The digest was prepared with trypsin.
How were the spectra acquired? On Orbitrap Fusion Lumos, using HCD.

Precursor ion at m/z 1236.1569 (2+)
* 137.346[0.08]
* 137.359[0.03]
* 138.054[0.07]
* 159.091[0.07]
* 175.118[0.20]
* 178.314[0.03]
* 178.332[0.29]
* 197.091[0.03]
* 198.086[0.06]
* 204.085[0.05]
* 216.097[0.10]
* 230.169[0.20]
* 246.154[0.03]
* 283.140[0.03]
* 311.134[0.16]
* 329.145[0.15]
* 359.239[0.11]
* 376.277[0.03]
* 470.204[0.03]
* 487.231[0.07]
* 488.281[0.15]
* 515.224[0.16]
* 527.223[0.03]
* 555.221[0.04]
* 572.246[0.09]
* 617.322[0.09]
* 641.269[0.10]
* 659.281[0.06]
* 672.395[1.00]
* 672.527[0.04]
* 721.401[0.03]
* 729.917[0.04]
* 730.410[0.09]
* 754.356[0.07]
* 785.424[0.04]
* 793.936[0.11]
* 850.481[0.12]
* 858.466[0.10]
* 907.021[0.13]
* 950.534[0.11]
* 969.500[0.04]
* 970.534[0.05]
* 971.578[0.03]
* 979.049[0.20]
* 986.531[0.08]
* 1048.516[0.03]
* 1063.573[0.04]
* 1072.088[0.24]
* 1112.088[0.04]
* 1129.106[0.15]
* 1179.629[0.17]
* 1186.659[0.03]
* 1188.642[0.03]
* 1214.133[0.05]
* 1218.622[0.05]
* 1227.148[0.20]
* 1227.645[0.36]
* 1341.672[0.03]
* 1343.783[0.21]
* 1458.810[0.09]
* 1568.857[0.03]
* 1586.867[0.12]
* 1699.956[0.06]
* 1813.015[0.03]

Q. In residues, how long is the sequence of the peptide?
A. Residues: 19.

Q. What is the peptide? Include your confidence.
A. (ac)-ATNWGSLLQDK(tmt)QQLEELAR (99%)

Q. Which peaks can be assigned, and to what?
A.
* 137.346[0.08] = ?
* 137.359[0.03] = ?
* 138.054[0.07] = ?
* 159.091[0.07] = Imm-W
* 175.118[0.20] = y1
* 178.314[0.03] = ?
* 178.332[0.29] = ?
* 197.091[0.03] = b2-H2O
* 198.086[0.06] = internal TN-H2O
* 204.085[0.05] = ?
* 216.097[0.10] = internal TN
* 230.169[0.20] = whole tag
* 246.154[0.03] = y2
* 283.140[0.03] = ?
* 311.134[0.16] = b3-H2O
* 329.145[0.15] = b3
* 359.239[0.11] = y3
* 376.277[0.03] = ?
* 470.204[0.03] = ?
* 487.231[0.07] = a4
* 488.281[0.15] = y4
* 515.224[0.16] = b4
* 527.223[0.03] = ?
* 555.221[0.04] = b5-NH3
* 572.246[0.09] = b5
* 617.322[0.09] = y5
* 641.269[0.10] = b6-H2O
* 659.281[0.06] = b6
* 672.395[1.00] = y9++
* 672.527[0.04] = ?
* 721.401[0.03] = y10-NH3++
* 729.917[0.04] = y10++
* 730.410[0.09] = y6
* 754.356[0.07] = b7-H2O
* 785.424[0.04] = y11-NH3++
* 793.936[0.11] = y11++
* 850.481[0.12] = y12++
* 858.466[0.10] = y7
* 907.021[0.13] = y13++
* 950.534[0.11] = y14++
* 969.500[0.04] = y8-NH3
* 970.534[0.05] = y15-NH3++
* 971.578[0.03] = ?
* 979.049[0.20] = y15++
* 986.531[0.08] = y8
* 1048.516[0.03] = b16-NH3++
* 1063.573[0.04] = y16-NH3++
* 1072.088[0.24] = y16++
* 1112.088[0.04] = ?
* 1129.106[0.15] = y17++
* 1179.629[0.17] = y18++
* 1186.659[0.03] = ?
* 1188.642[0.03] = ?
* 1214.133[0.05] = ?
* 1218.622[0.05] = ?
* 1227.148[0.20] = p-H2O++
* 1227.645[0.36] = p-NH3++
* 1341.672[0.03] = ?
* 1343.783[0.21] = y9
* 1458.810[0.09] = y10
* 1568.857[0.03] = y11-H2O
* 1586.867[0.12] = y11
* 1699.956[0.06] = y12
* 1813.015[0.03] = ?

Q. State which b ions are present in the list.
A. b3, b4, b5 and b6.